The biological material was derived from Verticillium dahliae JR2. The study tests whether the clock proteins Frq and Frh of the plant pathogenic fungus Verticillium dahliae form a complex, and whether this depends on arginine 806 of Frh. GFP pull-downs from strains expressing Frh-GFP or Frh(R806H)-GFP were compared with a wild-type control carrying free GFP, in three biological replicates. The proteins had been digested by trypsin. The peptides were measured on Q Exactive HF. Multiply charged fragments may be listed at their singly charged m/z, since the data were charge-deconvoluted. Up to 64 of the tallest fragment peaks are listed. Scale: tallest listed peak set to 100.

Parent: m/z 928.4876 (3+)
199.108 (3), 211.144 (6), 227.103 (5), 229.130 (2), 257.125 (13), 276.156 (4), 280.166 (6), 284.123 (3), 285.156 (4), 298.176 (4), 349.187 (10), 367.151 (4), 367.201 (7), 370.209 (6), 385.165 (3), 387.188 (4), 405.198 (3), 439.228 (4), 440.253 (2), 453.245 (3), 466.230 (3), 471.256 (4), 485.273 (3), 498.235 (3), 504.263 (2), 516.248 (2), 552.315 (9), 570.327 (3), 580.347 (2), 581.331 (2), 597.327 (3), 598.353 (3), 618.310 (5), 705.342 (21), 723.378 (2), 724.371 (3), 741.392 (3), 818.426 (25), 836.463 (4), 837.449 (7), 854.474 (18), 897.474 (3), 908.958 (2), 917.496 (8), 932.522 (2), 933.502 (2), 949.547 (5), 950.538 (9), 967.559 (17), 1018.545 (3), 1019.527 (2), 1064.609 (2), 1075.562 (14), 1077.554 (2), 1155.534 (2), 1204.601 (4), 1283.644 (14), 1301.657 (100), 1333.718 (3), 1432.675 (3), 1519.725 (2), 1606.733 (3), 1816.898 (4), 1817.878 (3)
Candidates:
- NAALTVGNILPLSSMPEGTVISNVEEK: confident
PTMs: none
Monoisotopic mass: 2782.4423 Da
Share of listed intensity explained: 84%
Cleavages seen: 20 of 26
Source protein: Uncharacterized protein (BJF96_g1624, A0A444RZD8)
Species: Verticillium dahliae
Neutral mass: 2782.441 Da
Order taken from the database: N1-A3, G7-N8, L12-S13, S14-M15, E26-K27
What each peak is:
199.108	internal-PE-CO
211.144	internal-LP
227.103	internal-PE
229.130	a3
257.125	b3
276.156	y2
280.166	internal-PLS-H2O
284.123	internal-PEG
285.156	internal-GNI
298.176	internal-PLS
370.209	b4
387.188	y3-H2O
405.198	y3
453.245	b5-H2O
471.256	b5
504.263	y4
516.248	internal-PLSSM
552.315	b6-H2O
570.327	b6
597.327	internal-PEGTVI
618.310	y5
705.342	y6
723.378	b8-H2O
724.371	b8-NH3
741.392	b8
818.426	y7
836.463	b9-H2O
837.449	b9-NH3
854.474	b9
908.958	y17^2+
917.496	y8
949.547	b10-H2O
950.538	b10-NH3
967.559	b10
1018.545	y9
1064.609	b11
1075.562	y10
1204.601	y11
1283.644	y12-H2O
1301.657	y12
1519.725	y14
1816.898	y17